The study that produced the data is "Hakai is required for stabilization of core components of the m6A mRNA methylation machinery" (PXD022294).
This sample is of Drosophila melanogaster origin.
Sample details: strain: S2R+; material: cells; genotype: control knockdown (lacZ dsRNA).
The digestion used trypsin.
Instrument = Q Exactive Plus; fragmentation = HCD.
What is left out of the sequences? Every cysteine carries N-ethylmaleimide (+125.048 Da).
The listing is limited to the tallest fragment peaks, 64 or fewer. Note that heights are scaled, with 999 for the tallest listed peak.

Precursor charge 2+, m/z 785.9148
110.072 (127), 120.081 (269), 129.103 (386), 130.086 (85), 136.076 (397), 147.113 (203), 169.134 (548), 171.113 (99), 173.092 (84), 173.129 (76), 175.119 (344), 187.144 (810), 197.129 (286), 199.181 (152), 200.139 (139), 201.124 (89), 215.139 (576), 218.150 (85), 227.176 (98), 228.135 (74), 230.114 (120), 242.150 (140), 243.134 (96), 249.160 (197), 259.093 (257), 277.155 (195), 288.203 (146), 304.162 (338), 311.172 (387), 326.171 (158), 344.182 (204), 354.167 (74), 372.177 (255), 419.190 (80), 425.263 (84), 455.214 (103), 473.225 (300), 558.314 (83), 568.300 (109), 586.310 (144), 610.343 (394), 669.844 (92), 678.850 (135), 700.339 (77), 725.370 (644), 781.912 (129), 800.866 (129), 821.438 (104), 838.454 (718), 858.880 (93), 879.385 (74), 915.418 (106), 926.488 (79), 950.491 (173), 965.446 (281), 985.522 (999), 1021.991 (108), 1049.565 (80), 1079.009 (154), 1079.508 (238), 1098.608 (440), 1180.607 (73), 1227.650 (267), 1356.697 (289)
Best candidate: TLEELFLDANHIR
ID confidence: almost certain
Runners-up: nothing close
Modifications: none | Precursor mass error: -0.0 ppm | Backbone bonds with an ion: 10 of 12 | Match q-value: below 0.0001 | Neutral mass: 1569.815 Da | Order not fixed by the main ion series: T1-L2, A9-N10
Assignments: {"110.072": "immonium H", "120.081": "immonium F", "175.119": "y1", "187.144": "a2", "197.129": "b2-H2O", "215.139": "b2", "243.134": "int. LE", "259.093": "int. EE", "288.203": "y2", "326.171": "b3-H2O", "344.182": "b3", "354.167": "int. LEE-H2O", "372.177": "int. LEE", "425.263": "y3", "455.214": "b4-H2O", "473.225": "b4", "558.314": "a5", "568.300": "b5-H2O", "586.310": "b5", "610.343": "y5", "669.844": "y11-H2O^2", "678.850": "y11^2", "725.370": "y6", "838.454": "y7", "985.522": "y8", "1098.608": "y9", "1227.650": "y10", "1356.697": "y11"}